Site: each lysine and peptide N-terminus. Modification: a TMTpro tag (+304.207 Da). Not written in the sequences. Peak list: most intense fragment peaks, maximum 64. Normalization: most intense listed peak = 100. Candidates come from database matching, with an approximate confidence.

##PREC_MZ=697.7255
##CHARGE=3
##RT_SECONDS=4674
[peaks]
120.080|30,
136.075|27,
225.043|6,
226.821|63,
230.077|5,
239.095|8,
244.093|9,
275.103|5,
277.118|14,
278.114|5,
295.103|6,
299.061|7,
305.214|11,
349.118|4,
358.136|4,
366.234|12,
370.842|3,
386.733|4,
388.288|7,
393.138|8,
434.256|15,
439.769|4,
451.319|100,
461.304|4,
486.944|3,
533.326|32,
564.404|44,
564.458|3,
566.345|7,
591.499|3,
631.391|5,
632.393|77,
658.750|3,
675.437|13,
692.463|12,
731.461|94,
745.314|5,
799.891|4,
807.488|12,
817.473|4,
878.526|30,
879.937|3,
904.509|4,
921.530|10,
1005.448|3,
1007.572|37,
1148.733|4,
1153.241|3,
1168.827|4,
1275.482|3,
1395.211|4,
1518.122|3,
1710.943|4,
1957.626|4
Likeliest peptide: EVVVFEYNDQLK
Confidence in the match: 99%
Other contenders: -
Mods: only the fixed ones
Chemical formula: C84[13C]14H153N17[15N]4O28
Matched intensity: 74%
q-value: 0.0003
Species: Bdellovibrio bacteriovorus
Stretches of unproven order: none
Matched peaks:
- y1, 451.319
- b4, 731.461
- b3, 632.393
- y2, 564.404
- b6, 1007.572
- b2, 533.326
- imm F, 120.080
- b5, 878.526
- imm Y, 136.075
- b1, 434.256
- internal-FE, 277.118
- y3-17, 675.437
- y4, 807.488
- y3, 692.463
- tag ion, 305.214
- y5, 921.530
- internal-DQ, 244.093
- internal-YND, 393.138
- internal-YN, 278.114
- internal-ND, 230.077
- y5-17, 904.509
- internal-NDQ, 358.136

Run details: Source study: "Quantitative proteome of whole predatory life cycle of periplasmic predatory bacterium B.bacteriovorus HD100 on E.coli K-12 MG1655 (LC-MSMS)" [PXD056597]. organism=Bdellovibrio bacteriovorus HD100. Sample conditions: strain: HD100 and K-12 MG1655; material: cell pellet; genotype: wild type; medium: Ca/HEPES buffer. Digest: trypsin. The experiment used Orbitrap Fusion Lumos as its mass spectrometer.